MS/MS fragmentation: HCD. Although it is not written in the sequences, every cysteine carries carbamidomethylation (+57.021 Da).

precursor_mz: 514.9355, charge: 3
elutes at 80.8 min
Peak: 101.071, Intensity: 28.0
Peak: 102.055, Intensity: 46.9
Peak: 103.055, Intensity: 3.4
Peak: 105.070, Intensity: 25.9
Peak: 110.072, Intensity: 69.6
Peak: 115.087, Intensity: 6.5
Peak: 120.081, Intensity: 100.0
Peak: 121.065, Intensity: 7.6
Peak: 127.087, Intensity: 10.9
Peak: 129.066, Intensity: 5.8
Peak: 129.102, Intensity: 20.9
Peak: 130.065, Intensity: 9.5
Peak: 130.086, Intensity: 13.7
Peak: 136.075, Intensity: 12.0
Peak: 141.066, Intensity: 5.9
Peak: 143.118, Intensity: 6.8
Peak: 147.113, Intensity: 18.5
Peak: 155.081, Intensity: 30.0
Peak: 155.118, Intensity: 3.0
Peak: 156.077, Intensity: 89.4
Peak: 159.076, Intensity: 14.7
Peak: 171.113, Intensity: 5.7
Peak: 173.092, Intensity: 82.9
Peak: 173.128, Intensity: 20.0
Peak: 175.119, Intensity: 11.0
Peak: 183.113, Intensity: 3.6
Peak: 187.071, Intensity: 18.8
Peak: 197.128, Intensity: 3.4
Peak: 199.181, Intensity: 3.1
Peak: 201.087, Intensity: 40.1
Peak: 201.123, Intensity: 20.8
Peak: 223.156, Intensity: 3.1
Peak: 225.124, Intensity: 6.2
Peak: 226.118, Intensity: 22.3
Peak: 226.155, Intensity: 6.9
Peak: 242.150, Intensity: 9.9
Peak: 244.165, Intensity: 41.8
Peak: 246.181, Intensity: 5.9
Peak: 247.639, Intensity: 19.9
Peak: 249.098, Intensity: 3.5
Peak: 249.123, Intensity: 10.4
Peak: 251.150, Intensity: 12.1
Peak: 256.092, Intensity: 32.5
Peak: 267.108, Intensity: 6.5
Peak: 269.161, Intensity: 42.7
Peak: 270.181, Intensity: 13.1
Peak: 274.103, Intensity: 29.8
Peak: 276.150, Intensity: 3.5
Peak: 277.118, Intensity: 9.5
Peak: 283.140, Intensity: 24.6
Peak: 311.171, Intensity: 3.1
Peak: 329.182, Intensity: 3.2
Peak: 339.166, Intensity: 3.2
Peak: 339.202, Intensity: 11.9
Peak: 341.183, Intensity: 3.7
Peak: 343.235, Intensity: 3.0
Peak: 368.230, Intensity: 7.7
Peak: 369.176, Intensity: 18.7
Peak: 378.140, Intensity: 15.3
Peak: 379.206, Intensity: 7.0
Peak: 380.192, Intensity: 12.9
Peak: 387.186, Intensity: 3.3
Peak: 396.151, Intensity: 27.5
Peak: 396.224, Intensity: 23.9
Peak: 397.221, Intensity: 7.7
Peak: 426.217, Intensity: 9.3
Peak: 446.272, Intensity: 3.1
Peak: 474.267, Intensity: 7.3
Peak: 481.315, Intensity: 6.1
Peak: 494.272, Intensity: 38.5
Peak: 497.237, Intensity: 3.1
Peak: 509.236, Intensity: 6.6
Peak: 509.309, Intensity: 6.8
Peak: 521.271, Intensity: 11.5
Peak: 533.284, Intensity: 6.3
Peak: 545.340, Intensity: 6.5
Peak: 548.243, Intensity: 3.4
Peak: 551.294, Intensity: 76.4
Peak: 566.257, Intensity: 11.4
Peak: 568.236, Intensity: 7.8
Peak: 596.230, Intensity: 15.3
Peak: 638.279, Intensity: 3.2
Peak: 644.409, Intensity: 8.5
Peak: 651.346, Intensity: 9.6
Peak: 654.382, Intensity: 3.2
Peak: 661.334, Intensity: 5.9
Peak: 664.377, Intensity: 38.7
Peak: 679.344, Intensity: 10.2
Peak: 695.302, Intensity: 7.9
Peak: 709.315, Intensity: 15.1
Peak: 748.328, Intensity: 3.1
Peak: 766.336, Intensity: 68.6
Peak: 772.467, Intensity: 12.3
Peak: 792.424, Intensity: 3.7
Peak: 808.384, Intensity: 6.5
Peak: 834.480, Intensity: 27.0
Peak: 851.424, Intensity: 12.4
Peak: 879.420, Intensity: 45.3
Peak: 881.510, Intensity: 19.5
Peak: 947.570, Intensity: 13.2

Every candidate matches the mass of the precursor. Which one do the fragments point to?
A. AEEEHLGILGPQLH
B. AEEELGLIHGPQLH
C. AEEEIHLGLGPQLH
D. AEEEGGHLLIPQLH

Answer: A

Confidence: near certain, 99%
Annotated peaks:
156.077,y1
173.092,a2
551.294,y5
110.072,H immonium
766.336,b7
102.055,E immonium
879.420,b8
269.161,y2
201.087,b2
664.377,y6
494.272,y4
155.081,internal GP
101.071,Q immonium
396.151,internal EEH
834.480,y8
283.140,internal GPQ
396.224,internal LGPQ
226.118,internal PQ
247.639,y4²⁺
596.230,b5
378.140,internal EEH-H2O
709.315,b6
947.570,y9
380.192,y3-NH3
851.424,a8
251.150,y2-H2O
339.202,internal PQL
127.087,internal GP-CO
242.150,internal QL
568.236,a5
397.221,y3
379.206,y3-H2O
143.118,internal LG-CO
509.236,internal EEHL
267.108,internal EH
171.113,internal LG
276.150,y5²⁺
249.098,internal EH-H2O
748.328,b7-H2O